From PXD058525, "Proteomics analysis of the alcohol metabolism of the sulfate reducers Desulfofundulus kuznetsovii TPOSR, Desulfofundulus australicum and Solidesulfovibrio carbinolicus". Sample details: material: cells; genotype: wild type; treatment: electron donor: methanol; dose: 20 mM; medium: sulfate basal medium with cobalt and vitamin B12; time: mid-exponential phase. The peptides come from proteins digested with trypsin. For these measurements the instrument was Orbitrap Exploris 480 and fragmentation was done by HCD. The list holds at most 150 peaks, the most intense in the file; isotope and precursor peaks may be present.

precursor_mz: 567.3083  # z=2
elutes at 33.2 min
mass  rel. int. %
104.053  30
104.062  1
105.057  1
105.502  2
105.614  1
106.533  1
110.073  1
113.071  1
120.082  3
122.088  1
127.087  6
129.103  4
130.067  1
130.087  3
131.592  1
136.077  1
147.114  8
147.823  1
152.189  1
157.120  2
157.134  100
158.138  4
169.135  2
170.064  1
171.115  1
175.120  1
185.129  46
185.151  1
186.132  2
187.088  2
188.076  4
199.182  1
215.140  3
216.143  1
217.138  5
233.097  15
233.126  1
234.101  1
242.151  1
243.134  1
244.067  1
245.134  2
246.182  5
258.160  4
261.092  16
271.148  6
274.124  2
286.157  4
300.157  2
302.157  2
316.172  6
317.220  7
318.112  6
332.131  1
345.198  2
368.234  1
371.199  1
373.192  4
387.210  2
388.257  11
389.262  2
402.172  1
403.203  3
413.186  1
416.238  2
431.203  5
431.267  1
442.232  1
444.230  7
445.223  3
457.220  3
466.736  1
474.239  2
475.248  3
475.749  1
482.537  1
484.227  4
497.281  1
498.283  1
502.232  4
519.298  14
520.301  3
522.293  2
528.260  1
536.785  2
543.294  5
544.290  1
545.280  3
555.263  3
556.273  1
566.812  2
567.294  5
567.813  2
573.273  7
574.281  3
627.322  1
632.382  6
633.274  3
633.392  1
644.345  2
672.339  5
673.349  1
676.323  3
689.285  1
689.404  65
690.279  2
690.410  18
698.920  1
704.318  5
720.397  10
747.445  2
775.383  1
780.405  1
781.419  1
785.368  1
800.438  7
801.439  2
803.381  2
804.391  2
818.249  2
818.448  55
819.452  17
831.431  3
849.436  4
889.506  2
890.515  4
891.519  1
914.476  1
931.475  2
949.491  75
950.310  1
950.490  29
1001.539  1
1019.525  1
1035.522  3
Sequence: AIMEGLMAAVK (0.99)
Mods: none | Error: +3.2 ppm | Bond coverage: 9 of 10 | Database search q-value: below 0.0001 | Neutral mass: 1132.602 Da | Residues the ladder does not order: A1-I2
Peak assignments: a2+ = 157.134 | y9+ = 949.491 | y7+ = 689.404 | y8+ = 818.448 | b2+ = 185.129 | Imm-M = 104.053 | y9+ isotope = 950.490 | y7+ isotope = 690.410 | y8+ isotope = 819.452 | int ME = 261.092 | int ME-CO = 233.097 | y5+ = 519.298 | y4+ = 388.257 | y1+ = 147.114 | y3+ = 317.220 | y8-H2O+ = 800.438 | y6+ = 632.382 | b3+ = 316.172 | int MEG = 318.112 | y2+ = 246.182 | int IM-CO = 217.138 | a2+ isotope = 158.138 | b5+ = 502.232 | int GLMA = 373.192 | y1-H2O+ = 129.103 | b5-H2O+ = 484.227 | y9++ = 475.248 | y5+ isotope = 520.301 | y1-NH3+ = 130.087 | int MAA = 274.124 | int IM = 245.134 | b2+ isotope = 186.132 | a5+ = 474.239 | int GLM = 302.157 | int EGL = 300.157 | y9-H2O+ = 931.475 | y4+ isotope = 389.262 | int LMAA = 387.210 | y8-H2O+ isotope = 801.439 | int GL = 171.115 | y9++ isotope = 475.749 | y9-NH3++ = 466.736 | int AAV = 242.151 | Imm-M isotope = 105.057 | int ME-CO isotope = 234.101